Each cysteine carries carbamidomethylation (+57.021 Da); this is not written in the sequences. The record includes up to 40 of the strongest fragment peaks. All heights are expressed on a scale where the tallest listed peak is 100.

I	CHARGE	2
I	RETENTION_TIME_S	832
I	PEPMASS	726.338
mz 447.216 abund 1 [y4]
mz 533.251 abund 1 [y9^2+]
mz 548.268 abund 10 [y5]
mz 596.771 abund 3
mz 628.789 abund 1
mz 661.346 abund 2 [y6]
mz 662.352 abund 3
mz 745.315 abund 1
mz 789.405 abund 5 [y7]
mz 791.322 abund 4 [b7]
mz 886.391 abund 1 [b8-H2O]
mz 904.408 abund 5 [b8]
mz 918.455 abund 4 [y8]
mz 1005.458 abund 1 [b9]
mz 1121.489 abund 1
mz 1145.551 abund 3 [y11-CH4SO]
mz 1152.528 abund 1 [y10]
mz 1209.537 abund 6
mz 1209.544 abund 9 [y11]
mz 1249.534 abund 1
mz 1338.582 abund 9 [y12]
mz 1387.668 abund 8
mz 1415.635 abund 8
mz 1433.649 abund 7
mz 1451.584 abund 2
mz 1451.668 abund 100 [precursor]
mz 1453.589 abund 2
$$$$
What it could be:
1. LEGSM(+15.99)EQITDQGK | almost certain
Modifications: oxidation on M5
Monoisotopic mass: 1450.6610 Da
Share of listed intensity explained: 78%
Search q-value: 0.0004
From protein: Vitellogenin domain-containing protein (GSONMT00068102001, A0A060W7E7)
Residues: 3014-3026
Measured neutral mass: 1450.661 Da

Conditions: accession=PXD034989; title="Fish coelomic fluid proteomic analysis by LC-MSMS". Recorded for this sample: organism: Oncorhynchus mykiss. The peptides come from proteins digested with trypsin. The data come from timsTOF Pro.